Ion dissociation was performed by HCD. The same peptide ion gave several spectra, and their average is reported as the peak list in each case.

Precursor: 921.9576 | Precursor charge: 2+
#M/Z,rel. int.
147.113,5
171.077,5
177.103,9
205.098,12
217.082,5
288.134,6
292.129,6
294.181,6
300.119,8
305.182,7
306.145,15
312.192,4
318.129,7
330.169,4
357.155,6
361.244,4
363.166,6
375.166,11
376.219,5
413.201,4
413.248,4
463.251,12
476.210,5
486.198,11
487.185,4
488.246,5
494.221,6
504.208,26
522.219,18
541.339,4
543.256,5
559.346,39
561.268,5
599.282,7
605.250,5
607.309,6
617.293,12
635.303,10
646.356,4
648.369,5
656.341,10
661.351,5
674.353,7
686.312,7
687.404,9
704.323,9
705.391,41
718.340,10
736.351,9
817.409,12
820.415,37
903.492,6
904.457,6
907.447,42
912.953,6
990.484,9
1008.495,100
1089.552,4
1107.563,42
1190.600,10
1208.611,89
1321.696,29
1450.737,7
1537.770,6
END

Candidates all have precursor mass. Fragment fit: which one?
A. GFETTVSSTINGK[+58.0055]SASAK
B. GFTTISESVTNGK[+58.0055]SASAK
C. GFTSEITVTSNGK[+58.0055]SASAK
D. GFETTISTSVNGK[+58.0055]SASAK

C

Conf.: almost certain
Fragment assignments:
ion	m/z
y1	147.113
a2	177.103
b2	205.098
int SE	217.082
b3-H2O	288.134
int TSE-H2O	300.119
y3	305.182
b3	306.145
int TSE	318.129
int SEI	330.169
b4-H2O	375.166
y4	376.219
y5	463.251
a5	494.221
b5-H2O	504.208
b5	522.219
a6	607.309
b6-H2O	617.293
b6	635.303
y13 2+	661.351
b7-H2O	718.340
b7	736.351
b8-H2O	817.409
y8	820.415
y9	907.447
precursor-H2O 2+	912.953
y10-H2O	990.484
y10	1008.495
y11-H2O	1089.552
y11	1107.563
y12-H2O	1190.600
y12	1208.611
y13	1321.696
y14	1450.737
y15	1537.770